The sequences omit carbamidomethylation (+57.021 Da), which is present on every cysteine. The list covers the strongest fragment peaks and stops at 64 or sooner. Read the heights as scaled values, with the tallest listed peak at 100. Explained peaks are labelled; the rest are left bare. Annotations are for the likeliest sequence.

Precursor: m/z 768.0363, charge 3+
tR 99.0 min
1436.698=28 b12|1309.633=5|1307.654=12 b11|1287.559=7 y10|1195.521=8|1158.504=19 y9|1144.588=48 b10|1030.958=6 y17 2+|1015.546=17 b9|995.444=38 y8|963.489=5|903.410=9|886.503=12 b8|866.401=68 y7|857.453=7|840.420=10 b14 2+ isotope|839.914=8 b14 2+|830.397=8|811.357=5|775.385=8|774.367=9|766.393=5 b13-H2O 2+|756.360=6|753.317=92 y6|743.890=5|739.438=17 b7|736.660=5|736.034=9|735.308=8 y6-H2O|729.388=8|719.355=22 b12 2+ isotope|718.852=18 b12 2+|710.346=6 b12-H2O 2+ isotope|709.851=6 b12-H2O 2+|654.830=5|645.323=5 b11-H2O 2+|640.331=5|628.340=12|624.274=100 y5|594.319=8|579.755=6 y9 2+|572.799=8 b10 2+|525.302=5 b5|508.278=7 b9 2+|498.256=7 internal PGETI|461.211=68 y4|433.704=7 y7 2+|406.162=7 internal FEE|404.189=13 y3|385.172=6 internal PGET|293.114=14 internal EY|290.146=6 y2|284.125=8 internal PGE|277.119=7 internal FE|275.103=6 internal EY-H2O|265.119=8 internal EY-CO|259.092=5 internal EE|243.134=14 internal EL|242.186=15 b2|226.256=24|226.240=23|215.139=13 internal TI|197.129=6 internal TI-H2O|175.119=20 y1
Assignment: KLPGETIFEEYELEYGNDR (secure, 99%)
Elemental formula: C103H152N24O36; Precursor error: +3.0 ppm; Explained intensity: 82%; Bonds covered: 14 of 18; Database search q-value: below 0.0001; Order not fixed by the main ion series: K1-L2, P3-E5, T6-I7

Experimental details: Species: Arabidopsis thaliana. Conditions of this sample: strain: Col-0; genotype: wild type; material: shoot; treatment: abscisic acid (ABA); dose: 50 µM; time: 90 min; extract: phosphopeptide enrichment (HAMMOC). Enzyme used for proteolysis: trypsin. These are HCD spectra acquired on Q Exactive.